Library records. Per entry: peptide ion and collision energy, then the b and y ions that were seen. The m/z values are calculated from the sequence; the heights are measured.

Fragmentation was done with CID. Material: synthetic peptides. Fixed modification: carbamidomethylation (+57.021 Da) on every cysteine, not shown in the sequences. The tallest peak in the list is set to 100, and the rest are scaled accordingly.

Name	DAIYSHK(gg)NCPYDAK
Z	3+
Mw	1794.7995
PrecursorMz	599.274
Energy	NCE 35
187.071; 5 (b2)
218.150; 19 (y2)
300.155; 12 (b3)
377.165; 2 (y6 2+)
463.219; 2 (b4)
465.227; 2 (b7 2+)
496.240; 1 (y4)
522.249; 5 (b8 2+)
550.251; 2 (b5)
555.256; 7 (y8 2+)
593.293; 13 (y5)
623.785; 10 (y9 2+)
667.301; 32 (y10 2+)
687.310; 2 (b6)
732.322; 5 (b11 2+)
748.833; 100 (y11 2+)
753.324; 6 (y6)
789.836; 42 (b12 2+)
805.375; 35 (y12 2+)
825.354; 4 (b13 2+)
840.894; 2 (y13 2+)
867.367; 2 (y7)
1203.521; 1 (b9)

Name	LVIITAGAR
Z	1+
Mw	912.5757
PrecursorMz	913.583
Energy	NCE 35
303.178; 24 (y3)
326.244; 100 (b3)
374.215; 78 (y4)
439.328; 29 (b4)
475.262; 38 (y5)
540.376; 63 (b5)
588.346; 62 (y6)
611.413; 41 (b6)
668.434; 35 (b7)
701.430; 36 (y7)
739.471; 60 (b8)
800.499; 30 (y8)

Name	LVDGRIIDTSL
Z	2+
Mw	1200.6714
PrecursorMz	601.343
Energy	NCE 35
213.160; 13 (b2)
219.134; 27 (y2)
320.182; 11 (y3)
328.187; 5 (b3)
435.209; 28 (y4)
441.756; 8 (b8 2+)
492.280; 16 (b9 2+)
495.267; 4 (y9 2+)
535.796; 60 (b10 2+)
541.309; 8 (b5)
544.801; 13 (y10 2+)
548.293; 11 (y5)
654.393; 20 (b6)
661.377; 3 (y6)
767.477; 100 (b7)
874.499; 10 (y8)
882.504; 38 (b8)
983.552; 42 (b9)
989.526; 64 (y9)
1070.584; 13 (b10)
1088.595; 3 (y10)

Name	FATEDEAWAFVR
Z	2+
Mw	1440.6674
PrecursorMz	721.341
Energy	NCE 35
219.113; 5 (b2)
274.187; 17 (y2)
320.160; 8 (b3)
421.256; 62 (y3)
449.203; 6 (b4)
492.293; 100 (y4)
564.230; 16 (b5)
612.288; 39 (y10 2+)
647.807; 5 (y11 2+)
678.372; 85 (y5)
693.273; 15 (b6)
749.409; 45 (y6)
764.310; 22 (b7)
878.452; 35 (y7)
950.389; 35 (b8)
993.479; 59 (y8)
1021.426; 31 (b9)
1122.521; 25 (y9)
1168.495; 17 (b10)
1223.569; 35 (y10)
1267.563; 21 (b11)
1294.606; 2 (y11)

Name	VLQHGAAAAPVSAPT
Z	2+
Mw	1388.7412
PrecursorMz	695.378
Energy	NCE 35
217.118; 25 (y2)
288.155; 2 (y3)
375.187; 2 (y4)
508.288; 2 (b11 2+)
551.804; 7 (b12 2+)
571.309; 40 (y6)
587.322; 12 (b13 2+)
606.336; 3 (b6)
635.849; 7 (b14 2+)
642.346; 15 (y7)
677.373; 3 (b7)
713.383; 1 (y8)
748.410; 18 (b8)
784.420; 2 (y9)
819.447; 48 (b9)
1015.568; 19 (b11)
1102.600; 8 (b12)
1173.637; 100 (b13)

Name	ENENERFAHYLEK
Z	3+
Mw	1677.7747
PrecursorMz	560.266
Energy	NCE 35
345.184; 17 (y5 2+)
532.288; 50 (y8 2+)
552.303; 17 (y4)
596.809; 17 (y9 2+)
653.831; 50 (y10 2+)
689.362; 33 (y5)
718.352; 67 (y11 2+)
766.842; 100 (b12 2+)
775.373; 17 (y12 2+)